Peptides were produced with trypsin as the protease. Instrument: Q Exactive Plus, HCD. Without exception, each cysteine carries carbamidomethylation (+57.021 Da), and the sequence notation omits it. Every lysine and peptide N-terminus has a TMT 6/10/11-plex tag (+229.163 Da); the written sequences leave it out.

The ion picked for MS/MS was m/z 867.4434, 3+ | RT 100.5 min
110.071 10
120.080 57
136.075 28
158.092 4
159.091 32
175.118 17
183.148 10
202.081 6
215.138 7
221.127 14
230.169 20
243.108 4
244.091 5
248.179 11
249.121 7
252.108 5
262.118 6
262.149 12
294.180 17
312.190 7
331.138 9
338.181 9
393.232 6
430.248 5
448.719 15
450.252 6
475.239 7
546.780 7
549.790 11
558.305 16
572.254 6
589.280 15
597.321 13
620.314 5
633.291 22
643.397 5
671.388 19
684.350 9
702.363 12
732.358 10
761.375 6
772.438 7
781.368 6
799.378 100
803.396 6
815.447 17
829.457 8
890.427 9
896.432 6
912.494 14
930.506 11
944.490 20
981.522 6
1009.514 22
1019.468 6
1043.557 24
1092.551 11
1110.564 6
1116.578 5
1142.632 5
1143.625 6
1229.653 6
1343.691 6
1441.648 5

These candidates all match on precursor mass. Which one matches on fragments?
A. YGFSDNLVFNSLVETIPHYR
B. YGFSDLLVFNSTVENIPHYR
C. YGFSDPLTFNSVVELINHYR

Option C: YGFSDPLTFNSVVELINHYR. b and y ions matched: 8 for A, 8 for B and 19 for C.

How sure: 99%
Annotated peaks: 110.071 -> Imm-H, 120.080 -> Imm-F, 136.075 -> Imm-Y, 158.092 -> y1-NH3, 175.118 -> y1, 202.081 -> int NS, 215.138 -> int LT, 221.127 -> int TF-CO, 230.169 -> tag ion, 249.121 -> int TF, 252.108 -> int NH, 262.118 -> int FN, 294.180 -> int PLT-H2O, 312.190 -> int PLT, 338.181 -> y2, 393.232 -> b1, 450.252 -> b2, 475.239 -> y3, 572.254 -> y4-NH3, 589.280 -> y4, 597.321 -> b3, 684.350 -> b4, 702.363 -> y5, 781.368 -> b5-H2O, 799.378 -> b5, 815.447 -> y6, 896.432 -> b6, 944.490 -> y7, 981.522 -> a7, 1009.514 -> b7, 1043.557 -> y8, 1092.551 -> b8-H2O, 1110.564 -> b8, 1142.632 -> y9, 1143.625 -> y9 isotope, 1229.653 -> y10, 1343.691 -> y11